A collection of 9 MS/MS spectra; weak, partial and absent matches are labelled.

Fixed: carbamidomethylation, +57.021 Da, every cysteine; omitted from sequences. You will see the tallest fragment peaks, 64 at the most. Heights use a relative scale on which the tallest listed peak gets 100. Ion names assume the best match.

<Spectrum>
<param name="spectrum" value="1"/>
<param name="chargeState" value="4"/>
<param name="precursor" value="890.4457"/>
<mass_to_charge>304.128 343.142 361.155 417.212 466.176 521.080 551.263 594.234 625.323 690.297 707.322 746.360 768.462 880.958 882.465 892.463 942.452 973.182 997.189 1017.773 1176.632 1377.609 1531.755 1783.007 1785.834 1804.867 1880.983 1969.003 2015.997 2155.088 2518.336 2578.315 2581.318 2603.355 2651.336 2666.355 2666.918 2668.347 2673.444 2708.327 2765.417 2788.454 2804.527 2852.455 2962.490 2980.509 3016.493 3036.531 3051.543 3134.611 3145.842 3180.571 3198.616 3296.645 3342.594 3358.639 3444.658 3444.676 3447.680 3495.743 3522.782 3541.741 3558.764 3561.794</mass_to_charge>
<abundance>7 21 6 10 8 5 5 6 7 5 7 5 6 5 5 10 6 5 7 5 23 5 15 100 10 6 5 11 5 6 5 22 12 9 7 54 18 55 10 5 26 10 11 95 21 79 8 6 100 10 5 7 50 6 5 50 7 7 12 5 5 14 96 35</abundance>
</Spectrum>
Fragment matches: 343.14 = b3-H2O | 361.16 = b3 | 466.18 = SCFA internal | 625.32 = y5 | 690.30 = b6-NH3 | 707.32 = b6 | 882.47 = y15-H2O 2+ | 1176.63 = y10 | 1531.76 = y13 | 1880.98 = y16 | 2666.36 = y23 | 2765.42 = y24 | 2788.45 = y25-CH4SO | 2852.46 = y25 | 2962.49 = y26-H2O | 2980.51 = y26 | 3051.54 = y27 | 3134.61 = y28-CH4SO | 3180.57 = y28-H2O | 3198.62 = y28 | 3358.64 = y29 | 3558.76 = precursor
Proposed peptides:
- LSCFAQSVSPAEKWSVHIAM(+15.99)HPQVNIYSVTR, probability 90%
Measured neutral mass: 3557.754 Da

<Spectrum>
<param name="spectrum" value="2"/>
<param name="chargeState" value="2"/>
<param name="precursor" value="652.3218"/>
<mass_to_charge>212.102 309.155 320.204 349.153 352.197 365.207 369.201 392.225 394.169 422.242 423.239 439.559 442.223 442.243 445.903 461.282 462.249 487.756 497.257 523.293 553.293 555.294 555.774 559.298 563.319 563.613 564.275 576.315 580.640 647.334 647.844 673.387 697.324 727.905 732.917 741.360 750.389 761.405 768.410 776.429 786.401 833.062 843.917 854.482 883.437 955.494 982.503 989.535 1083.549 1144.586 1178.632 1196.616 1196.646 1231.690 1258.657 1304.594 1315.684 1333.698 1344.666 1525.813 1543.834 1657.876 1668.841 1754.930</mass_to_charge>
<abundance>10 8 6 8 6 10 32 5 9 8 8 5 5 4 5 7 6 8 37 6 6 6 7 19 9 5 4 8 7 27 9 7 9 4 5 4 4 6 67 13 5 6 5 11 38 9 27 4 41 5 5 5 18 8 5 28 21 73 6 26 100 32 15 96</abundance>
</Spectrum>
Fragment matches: nothing assigned
Proposed peptides: no peptide assigned
Measured neutral mass: 1302.629 Da

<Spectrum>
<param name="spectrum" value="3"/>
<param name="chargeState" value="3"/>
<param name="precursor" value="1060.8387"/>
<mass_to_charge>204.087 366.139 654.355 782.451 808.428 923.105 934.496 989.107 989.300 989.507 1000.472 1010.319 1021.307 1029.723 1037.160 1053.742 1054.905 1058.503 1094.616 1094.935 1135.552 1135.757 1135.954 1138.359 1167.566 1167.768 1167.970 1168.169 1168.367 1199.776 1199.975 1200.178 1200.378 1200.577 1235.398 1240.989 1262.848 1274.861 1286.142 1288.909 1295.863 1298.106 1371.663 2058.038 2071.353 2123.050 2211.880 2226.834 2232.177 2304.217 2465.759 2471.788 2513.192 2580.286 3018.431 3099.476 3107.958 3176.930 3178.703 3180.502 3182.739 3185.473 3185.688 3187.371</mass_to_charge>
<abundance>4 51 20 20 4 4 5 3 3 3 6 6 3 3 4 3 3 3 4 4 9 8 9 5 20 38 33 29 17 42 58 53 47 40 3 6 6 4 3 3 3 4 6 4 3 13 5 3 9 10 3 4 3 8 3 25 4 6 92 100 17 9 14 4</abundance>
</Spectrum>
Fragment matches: nothing assigned
Proposed peptides: no peptide assigned
Measured neutral mass: 3179.494 Da

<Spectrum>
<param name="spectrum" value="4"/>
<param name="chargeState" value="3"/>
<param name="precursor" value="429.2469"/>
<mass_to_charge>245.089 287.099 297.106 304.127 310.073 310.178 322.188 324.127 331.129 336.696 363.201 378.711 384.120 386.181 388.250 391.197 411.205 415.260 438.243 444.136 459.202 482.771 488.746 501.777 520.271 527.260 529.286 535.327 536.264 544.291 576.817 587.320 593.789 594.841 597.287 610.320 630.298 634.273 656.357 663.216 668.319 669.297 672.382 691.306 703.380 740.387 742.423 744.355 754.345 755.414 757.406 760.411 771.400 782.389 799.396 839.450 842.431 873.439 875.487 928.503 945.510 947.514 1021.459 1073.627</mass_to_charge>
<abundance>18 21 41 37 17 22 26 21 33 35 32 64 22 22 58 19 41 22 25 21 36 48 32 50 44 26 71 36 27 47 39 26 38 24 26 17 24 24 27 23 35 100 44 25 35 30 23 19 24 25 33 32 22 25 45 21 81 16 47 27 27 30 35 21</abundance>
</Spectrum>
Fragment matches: 336.70 = y5 2+ | 378.71 = y6-NH3 2+ | 388.25 = y3 | 535.33 = y4 | 672.38 = y5 | 755.41 = y6-H2O | 928.50 = y8-NH3 | 945.51 = y8
Proposed peptides:
- VIQATTHFLQK, probability 15%
- WLLMVNPTRR, probability 5%
More than one sequence is compatible with the scan.
Measured neutral mass: 1284.719 Da

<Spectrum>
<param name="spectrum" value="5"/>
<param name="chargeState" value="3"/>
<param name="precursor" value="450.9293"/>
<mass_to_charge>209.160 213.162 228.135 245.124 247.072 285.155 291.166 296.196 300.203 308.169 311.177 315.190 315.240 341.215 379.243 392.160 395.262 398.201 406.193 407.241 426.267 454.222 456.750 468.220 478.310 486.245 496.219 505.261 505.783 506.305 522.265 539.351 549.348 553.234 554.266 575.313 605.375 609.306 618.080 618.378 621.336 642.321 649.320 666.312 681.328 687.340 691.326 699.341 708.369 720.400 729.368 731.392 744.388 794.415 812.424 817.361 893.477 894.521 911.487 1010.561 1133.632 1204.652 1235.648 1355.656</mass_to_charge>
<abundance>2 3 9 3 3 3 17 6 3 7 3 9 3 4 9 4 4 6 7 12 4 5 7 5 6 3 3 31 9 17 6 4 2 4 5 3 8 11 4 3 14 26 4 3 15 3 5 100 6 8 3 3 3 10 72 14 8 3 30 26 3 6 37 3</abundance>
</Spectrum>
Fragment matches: nothing assigned
Proposed peptides: unknown
Measured neutral mass: 1349.766 Da

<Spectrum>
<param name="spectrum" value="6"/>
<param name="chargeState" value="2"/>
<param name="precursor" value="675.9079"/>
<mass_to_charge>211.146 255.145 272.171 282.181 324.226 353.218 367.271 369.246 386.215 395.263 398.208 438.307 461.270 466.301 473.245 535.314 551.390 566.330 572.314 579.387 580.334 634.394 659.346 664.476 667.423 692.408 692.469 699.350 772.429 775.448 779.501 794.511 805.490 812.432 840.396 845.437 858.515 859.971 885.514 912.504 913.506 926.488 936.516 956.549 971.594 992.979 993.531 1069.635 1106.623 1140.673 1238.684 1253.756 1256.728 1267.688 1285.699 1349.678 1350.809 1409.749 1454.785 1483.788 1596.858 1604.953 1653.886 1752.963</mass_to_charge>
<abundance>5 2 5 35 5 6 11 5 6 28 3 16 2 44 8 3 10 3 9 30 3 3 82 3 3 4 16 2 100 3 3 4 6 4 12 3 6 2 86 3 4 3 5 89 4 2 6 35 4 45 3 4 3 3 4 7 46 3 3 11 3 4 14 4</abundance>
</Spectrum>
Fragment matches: nothing assigned
Proposed peptides: unknown
Measured neutral mass: 1349.801 Da

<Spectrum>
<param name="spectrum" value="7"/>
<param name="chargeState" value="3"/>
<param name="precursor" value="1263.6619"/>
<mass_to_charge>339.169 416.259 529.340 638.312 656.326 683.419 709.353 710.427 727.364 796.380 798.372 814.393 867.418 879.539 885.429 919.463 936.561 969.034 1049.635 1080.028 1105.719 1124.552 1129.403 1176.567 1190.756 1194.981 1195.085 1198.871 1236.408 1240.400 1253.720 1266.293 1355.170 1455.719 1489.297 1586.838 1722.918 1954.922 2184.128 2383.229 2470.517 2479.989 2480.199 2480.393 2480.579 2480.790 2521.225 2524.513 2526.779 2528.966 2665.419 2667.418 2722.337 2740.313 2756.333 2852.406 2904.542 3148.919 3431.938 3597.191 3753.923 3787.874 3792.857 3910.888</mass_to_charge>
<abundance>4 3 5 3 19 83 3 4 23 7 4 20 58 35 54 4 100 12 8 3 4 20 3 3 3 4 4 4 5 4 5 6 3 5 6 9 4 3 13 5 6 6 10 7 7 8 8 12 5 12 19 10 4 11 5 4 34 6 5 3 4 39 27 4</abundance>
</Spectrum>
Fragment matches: 339.17 = b3-H2O | 416.26 = y3 | 529.34 = y4 | 638.31 = b6-H2O | 656.33 = b6 | 683.42 = y6 | 709.35 = b7-H2O | 710.43 = y13 2+ | 727.36 = b7 | 796.38 = b8-H2O | 814.39 = b8 | 867.42 = b9-H2O | 879.54 = y8 | 885.43 = b9 | 936.56 = y9 | 969.03 = y18 2+ | 1049.64 = y10 | 1124.55 = b12 | 2184.13 = y20 | 2665.42 = y25 | 2722.34 = b27-H2O | 2740.31 = b27 | 2904.54 = y28
Proposed peptides:
- EVQDALASAPAAPALTVSCPTFGDWALLGPVPGLQLR, probability 90%
Measured neutral mass: 3787.964 Da

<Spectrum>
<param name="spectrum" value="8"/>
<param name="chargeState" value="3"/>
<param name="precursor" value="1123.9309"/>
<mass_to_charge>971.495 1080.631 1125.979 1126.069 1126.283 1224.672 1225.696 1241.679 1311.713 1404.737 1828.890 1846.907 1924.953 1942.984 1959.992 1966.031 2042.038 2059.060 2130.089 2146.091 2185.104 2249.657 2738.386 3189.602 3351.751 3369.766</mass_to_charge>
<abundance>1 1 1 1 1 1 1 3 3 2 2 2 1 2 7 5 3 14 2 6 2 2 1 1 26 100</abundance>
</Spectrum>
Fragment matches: 971.50 = b16-H2O 2+ | 1080.63 = y10 | 1224.67 = y12 | 1241.68 = b10 | 1311.71 = y13 | 1404.74 = b11 | 1828.89 = b15-H2O | 1846.91 = b15 | 1959.99 = b16 | 1966.03 = y19 | 2042.04 = b17-NH3 | 2059.06 = b17 | 2146.09 = b18 | 2185.10 = b19-H2O | 2738.39 = b24 | 3369.77 = precursor
Proposed peptides:
- QHYLRPSLFVYPEESLVSGSSTLFSALLTK, probability 90%
Measured neutral mass: 3368.771 Da

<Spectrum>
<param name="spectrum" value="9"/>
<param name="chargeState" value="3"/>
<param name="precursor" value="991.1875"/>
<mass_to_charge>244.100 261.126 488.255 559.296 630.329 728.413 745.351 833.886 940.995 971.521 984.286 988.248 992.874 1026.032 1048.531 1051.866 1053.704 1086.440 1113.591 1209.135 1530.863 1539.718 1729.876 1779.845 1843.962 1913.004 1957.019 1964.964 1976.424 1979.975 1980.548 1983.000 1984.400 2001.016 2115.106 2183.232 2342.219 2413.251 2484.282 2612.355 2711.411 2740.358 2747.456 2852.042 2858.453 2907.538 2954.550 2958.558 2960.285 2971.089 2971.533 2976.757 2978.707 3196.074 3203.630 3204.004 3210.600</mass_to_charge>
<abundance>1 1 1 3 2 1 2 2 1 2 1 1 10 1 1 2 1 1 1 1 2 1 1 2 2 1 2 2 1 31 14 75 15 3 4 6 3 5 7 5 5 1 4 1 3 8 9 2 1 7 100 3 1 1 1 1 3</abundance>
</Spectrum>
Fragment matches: 261.13 = b2 | 488.26 = b4 | 559.30 = b5 | 630.33 = b6 | 745.35 = b7 | 971.52 = b9 | 1729.88 = y16 | 1983.00 = y19-H2O | 2001.02 = y19 | 2342.22 = y22 | 2413.25 = y23 | 2484.28 = y24 | 2612.36 = y25 | 2711.41 = y26 | 2858.45 = y27 | 2971.53 = precursor
Proposed peptides:
- LM(+15.99)VQAADLLSAIHTSLHHGIQAQNGTTK, probability 90%
Measured neutral mass: 2970.541 Da

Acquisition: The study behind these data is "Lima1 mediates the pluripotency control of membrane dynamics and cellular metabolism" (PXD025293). Taxon: Mus musculus. Digest: trypsin. Note that the instrument was timsTOF Pro. The peak lists were processed by MaxQuant, which moves fragments of known charge to their 1+ m/z.